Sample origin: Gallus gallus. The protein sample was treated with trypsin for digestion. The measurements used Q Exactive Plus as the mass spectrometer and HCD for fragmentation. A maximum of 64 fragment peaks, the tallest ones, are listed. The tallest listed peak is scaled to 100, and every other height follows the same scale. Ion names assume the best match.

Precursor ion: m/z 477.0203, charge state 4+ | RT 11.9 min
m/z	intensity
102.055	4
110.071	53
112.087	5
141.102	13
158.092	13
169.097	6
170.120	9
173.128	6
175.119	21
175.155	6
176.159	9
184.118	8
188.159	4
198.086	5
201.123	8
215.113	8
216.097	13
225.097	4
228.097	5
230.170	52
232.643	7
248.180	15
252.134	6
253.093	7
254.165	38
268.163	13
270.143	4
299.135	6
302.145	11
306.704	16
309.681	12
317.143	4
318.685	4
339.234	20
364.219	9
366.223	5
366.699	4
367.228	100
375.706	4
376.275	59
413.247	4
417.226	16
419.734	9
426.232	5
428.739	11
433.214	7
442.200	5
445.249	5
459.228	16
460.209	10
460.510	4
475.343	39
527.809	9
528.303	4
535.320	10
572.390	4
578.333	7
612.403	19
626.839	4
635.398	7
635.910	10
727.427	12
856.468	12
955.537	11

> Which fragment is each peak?
376.275,y1 +K(tmt)
475.343,y2 +V
612.403,y3 +H
306.704,y3 2+
727.427,y4 +D
364.219,y4 2+
856.468,y5 +E
428.739,y5 2+
955.537,y6 +V
527.809,y7 2+ +V
578.333,y8 2+ +T
367.228,b1 +(tmt)-H
184.118,b1 2+
232.643,b2 2+ +P
535.320,b3 +A
268.163,b3 2+
318.685,b4 2+ +T
375.706,b5 2+ +N
426.232,b6 2+ +T
419.734,y5-H2O 2+
626.839,y9-NH3 2+
309.681,b4-H2O 2+
366.699,b5-H2O 2+
417.226,b6-H2O 2+
339.234,a1
141.102,internal PA-CO
169.097,internal PA
173.128,internal TV-CO
198.086,internal TN-H2O
201.123,internal TV
216.097,internal TN
225.097,internal DH-CO
252.134,internal PAT-H2O
253.093,internal DH
270.143,internal PAT
299.135,internal TNT-H2O
317.143,internal TNT
102.055,immonium E
110.071,immonium H
230.170,intact tag

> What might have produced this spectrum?
(tmt)-HPATNTVVEDHVK(tmt), 99%

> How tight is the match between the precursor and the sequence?
Compared with the calculated m/z (477.0203), the error amounts to 0.0 ppm.

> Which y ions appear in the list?
y1, y2, y3, y4, y5, y6, y7 and y8.